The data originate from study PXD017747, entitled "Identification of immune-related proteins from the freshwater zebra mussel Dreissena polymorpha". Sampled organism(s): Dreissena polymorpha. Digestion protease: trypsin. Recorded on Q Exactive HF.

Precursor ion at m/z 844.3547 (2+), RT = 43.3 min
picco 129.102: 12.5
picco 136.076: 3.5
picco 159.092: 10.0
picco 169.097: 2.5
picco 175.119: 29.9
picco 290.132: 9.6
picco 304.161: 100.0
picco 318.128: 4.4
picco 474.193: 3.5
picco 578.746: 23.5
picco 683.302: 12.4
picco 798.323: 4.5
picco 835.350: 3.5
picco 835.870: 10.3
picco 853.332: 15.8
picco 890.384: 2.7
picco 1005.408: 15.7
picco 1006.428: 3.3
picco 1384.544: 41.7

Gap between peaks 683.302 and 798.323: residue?
The observed gap, 115.021, agrees with the residue mass of aspartate (D), 115.027.

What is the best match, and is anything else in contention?
WMVDSRDDYTDER
Certainty: 99%

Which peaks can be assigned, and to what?
136.076: Y immonium, 159.092: W immonium, 175.119: y1, 290.132: a2, 304.161: y2, 318.128: b2, 474.193: int DSRD, 578.746: y9++, 683.302: y5, 798.323: y6, 835.350: precursor-H2O++, 890.384: b7, 1005.408: b8, 1384.544: b11

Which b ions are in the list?
b2, b7, b8 and b11.